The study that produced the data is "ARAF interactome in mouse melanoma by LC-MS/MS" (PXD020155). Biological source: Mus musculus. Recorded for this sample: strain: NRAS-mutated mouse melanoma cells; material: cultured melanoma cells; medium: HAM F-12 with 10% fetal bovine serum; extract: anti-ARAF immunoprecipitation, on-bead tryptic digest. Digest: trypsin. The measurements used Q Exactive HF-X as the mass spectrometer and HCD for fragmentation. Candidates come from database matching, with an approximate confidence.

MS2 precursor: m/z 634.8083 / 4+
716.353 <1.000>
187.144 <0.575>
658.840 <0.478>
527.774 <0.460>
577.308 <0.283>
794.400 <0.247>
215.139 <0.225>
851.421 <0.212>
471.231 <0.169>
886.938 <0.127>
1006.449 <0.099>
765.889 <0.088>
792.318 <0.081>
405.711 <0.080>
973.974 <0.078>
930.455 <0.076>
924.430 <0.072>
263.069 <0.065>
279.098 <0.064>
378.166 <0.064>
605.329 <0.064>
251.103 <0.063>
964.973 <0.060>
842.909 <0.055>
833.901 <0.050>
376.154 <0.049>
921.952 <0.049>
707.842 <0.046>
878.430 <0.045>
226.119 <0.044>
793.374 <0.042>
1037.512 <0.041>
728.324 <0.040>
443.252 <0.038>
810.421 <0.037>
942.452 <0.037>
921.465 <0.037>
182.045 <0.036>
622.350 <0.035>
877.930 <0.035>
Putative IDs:
  TIIDM[+15.9949]SSANGVDYVIMGMPHRGR 99%
PTMs: oxidation on M5 | Formula: C106H174N32O34S3 | Calculated mass: 2535.2032 Da | Matched intensity: 93% | Cleavages seen: 15 of 22 | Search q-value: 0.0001 | From protein: 2-oxoglutarate dehydrogenase complex component E1 (Ogdh, Q60597) | Observed mass: 2535.204 Da | Order not shown by the fragments: T1-I2, I3-D4, G17-M18, P19-R23
Explained peaks:
716.353 <1.000> = y12^2+
187.144 <0.575> = a2
658.840 <0.478> = y11^2+
527.774 <0.460> = y9^2+
577.308 <0.283> = y10^2+
794.400 <0.247> = y14^2+
215.139 <0.225> = b2
851.421 <0.212> = y15^2+
471.231 <0.169> = y8^2+
886.938 <0.127> = y16^2+
1006.449 <0.099> = b10
765.889 <0.088> = y13^2+
792.318 <0.081> = ?
405.711 <0.080> = y7^2+
973.974 <0.078> = y18^2+
930.455 <0.076> = y17^2+
924.430 <0.072> = y8-17
263.069 <0.065> = internal DM[+15.9949]
279.098 <0.064> = internal DY
378.166 <0.064> = internal VDY
605.329 <0.064> = y5-17
251.103 <0.063> = internal DY-28
964.973 <0.060> = y18-18^2+
842.909 <0.055> = y15-17^2+
833.901 <0.050> = ?
376.154 <0.049> = internal IDM[+15.9949]
921.952 <0.049> = ?
707.842 <0.046> = y12-17^2+
878.430 <0.045> = y16-17^2+
226.119 <0.044> = ?
793.374 <0.042> = ?
1037.512 <0.041> = y9-17
728.324 <0.040> = ?
443.252 <0.038> = b4
810.421 <0.037> = y7
942.452 <0.037> = b10-64
921.465 <0.037> = ?
182.045 <0.036> = ?
622.350 <0.035> = y5
877.930 <0.035> = y16-18^2+